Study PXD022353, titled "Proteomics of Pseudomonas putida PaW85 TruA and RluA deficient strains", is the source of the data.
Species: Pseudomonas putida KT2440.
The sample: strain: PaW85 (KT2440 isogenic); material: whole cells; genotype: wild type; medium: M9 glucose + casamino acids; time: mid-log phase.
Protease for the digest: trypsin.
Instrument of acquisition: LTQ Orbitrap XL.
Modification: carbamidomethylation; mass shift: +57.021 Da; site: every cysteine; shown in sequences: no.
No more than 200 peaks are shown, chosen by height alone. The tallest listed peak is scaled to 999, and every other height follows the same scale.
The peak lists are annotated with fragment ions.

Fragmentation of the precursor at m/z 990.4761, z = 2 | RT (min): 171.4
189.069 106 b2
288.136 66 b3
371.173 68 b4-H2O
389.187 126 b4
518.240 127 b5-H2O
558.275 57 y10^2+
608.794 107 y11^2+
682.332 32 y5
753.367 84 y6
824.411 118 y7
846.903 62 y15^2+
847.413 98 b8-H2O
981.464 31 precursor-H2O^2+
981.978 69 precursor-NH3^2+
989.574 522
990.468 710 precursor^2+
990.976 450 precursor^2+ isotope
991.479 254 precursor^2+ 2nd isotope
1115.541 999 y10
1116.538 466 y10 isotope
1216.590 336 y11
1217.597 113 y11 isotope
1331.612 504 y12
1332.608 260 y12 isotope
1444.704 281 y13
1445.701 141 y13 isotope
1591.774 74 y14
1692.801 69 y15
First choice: GMVTFLDTPGHAAFTQMR
P(correct): 99%
Modifications: none
Mass error: -0.9 ppm
Bonds covered: 10 of 17
From protein: Translation initiation factor IF-2 (infB, Q88DV7)
Position in protein: 395-412
Precursor neutral mass: 1978.938 Da
Order taken from the database: G1-M2, P9-H11, F14-R18